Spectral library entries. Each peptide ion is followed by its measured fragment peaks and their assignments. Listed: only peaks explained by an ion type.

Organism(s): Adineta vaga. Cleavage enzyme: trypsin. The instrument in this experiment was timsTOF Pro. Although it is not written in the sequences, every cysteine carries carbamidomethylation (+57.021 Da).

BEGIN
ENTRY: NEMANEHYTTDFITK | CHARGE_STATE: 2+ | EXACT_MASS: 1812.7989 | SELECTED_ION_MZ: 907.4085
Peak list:
248.162 ... 316 y2
429.148 ... 173 b4-17
446.170 ... 139 b4
508.315 ... 785 y4
627.808 ... 121 y10^2+
644.749 ... 185 b11-18^2+
653.750 ... 158 b11^2+
672.231 ... 149 b6-17
676.323 ... 127 y11-17^2+
684.824 ... 471 y11^2+
689.256 ... 451 b6
720.348 ... 363 y12^2+
777.358 ... 122 y13-17^2+
777.854 ... 149 y13-17^2+ isotope
785.864 ... 999 y13^2+
798.317 ... 245 a7
825.427 ... 451 y7
826.318 ... 479 b7
898.400 ... 612 parent-18^2+
988.500 ... 590 y8
1125.558 ... 449 y9
1306.502 ... 591 b11
END
Confidence: 0.99

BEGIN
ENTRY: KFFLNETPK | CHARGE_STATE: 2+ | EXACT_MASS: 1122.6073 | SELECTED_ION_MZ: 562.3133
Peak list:
226.156 ... 41 y2-18
244.093 ... 42 int(NE)
244.165 ... 175 y2
258.160 ... 40 b2-18
259.146 ... 49 b2-17
276.170 ... 73 b2
295.145 ... 64 int(FF)
327.130 ... 49 int(NET-18)
345.141 ... 77 int(NET)
345.213 ... 208 y3
357.178 ... 43 int(LNE)
375.203 ... 62 int(FLN)
395.247 ... 55 a3
405.230 ... 101 b3-18
406.213 ... 74 b3-17
423.241 ... 96 b3
456.244 ... 57 y4-18
458.227 ... 60 int(LNET)
474.256 ... 78 y4
504.246 ... 113 int(FLNE)
508.329 ... 88 a4
536.323 ... 94 b4
553.305 ... 49 parent-18^2+
553.801 ... 185 parent-17^2+
570.291 ... 47 y5-18
588.299 ... 370 y5
633.341 ... 90 b5-17
650.370 ... 67 b5
683.376 ... 42 y6-18
701.383 ... 475 y6
751.414 ... 62 a6
762.383 ... 74 b6-17
779.409 ... 102 b6
830.443 ... 150 y7-18
848.451 ... 999 y7
852.459 ... 86 a7
862.446 ... 95 b7-18
880.457 ... 165 b7
977.508 ... 102 b8
995.521 ... 631 y8
END
Confidence: 0.99

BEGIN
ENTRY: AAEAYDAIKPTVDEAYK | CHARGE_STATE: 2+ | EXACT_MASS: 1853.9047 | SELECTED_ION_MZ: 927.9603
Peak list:
310.177 ... 247 y2
381.213 ... 69 y3
510.254 ... 202 y4
621.246 ... 312 b6
625.294 ... 71 y5
664.296 ... 73 a7
692.293 ... 506 b7
756.889 ... 177 y13^2+
777.374 ... 271 a8
792.406 ... 135 y14^2+
805.370 ... 631 b8
892.433 ... 136 y16^2+
904.449 ... 72 y8-18
918.953 ... 176 parent-18^2+
919.455 ... 241 parent-17^2+
922.451 ... 999 y8
933.466 ... 82 b9
1050.546 ... 476 y9
1234.687 ... 149 y11
1349.699 ... 295 y12
1545.733 ... 71 b15
END
Confidence: 0.99